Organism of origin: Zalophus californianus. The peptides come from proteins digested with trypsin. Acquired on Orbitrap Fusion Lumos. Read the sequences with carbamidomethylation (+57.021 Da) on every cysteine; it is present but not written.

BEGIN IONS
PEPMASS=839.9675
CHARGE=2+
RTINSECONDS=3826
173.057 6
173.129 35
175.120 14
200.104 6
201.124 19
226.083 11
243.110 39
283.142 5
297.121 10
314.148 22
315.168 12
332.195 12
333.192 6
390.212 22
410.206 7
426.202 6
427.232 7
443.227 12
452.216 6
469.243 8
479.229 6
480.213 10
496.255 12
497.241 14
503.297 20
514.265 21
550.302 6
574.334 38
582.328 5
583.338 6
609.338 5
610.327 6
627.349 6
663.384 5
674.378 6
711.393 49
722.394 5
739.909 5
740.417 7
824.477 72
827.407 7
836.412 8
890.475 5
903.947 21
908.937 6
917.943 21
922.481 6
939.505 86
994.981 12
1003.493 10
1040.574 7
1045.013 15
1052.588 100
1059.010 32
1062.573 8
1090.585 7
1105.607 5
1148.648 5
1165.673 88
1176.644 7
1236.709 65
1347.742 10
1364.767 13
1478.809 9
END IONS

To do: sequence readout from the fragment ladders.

The 2+ precursor ion, m/z 839.9675, has neutral mass 1677.920 Da.

For the y series, read from the C-terminus and start from water plus a proton (19.018):
y1 175.120: +156.102 = R
y3 333.192: +158.072 = a gap that may be A + S, or G + T (this step gives no order)
y4 390.212: +57.020 = G
y5 503.297: +113.085 = L/I
y6 574.334: +71.037 = A
y7 711.393: +137.059 = H
y8 824.477: +113.084 = L/I
y9 939.505: +115.028 = D
y10 1052.588: +113.083 = L/I
y11 1165.673: +113.085 = L/I
y12 1236.709: +71.036 = A
y13 1364.767: +128.058 = Q
y14 1478.809: +114.042 = N
From the last y ion to the intact peptide (MH+): 200.12 = a gap that may be L/I + S, or T + V (this step gives no order)

Here is the b series, read from the N-terminus and starting from a proton (1.007):
b2 201.124: +200.117 = a gap that may be L/I + S, or T + V (this step gives no order)
b3 315.168: +114.044 = N
b4 443.227: +128.059 = Q
b5 514.265: +71.038 = A
b6 627.349: +113.084 = L/I
b? 1105.607: +478.258 = an open gap
b? 1176.644: +71.037 = A

What the steps support is <gap 200.117>NQALLDLHALG<gap 158.072>R; they leave the rest open. I and L are not distinguished.

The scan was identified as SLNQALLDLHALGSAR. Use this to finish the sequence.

200.117 = SL (calculated 200.116)
158.072 = SA (calculated 158.069)
Total: 1677.916 Da calculated, 1677.920 Da from the precursor.

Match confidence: 99%
Ion assignments:
1052.588  y10
1165.673  y11
939.505  y9
824.477  y8
1236.709  y12
711.393  y7
243.110  internal-NQ
574.334  y6
173.129  a2
390.212  y4
314.148  internal-NQA
514.265  b5
503.297  y5
201.124  b2
497.241  b5-NH3
175.120  y1
1364.767  y13
315.168  b3
443.227  b4
496.255  b5-H2O
1347.742  y13-NH3
1478.809  y14
1176.644  b11
427.232  internal-LNQA
740.417  y14^2 13C
583.338  y11^2
200.104  internal-QA
922.481  y9-NH3
627.349  b6
674.378  y13-NH3^2
333.192  y3
610.327  b6-NH3
426.202  b4-NH3
609.338  b6-H2O
1105.607  b10
1148.648  y11-NH3
739.909  y14^2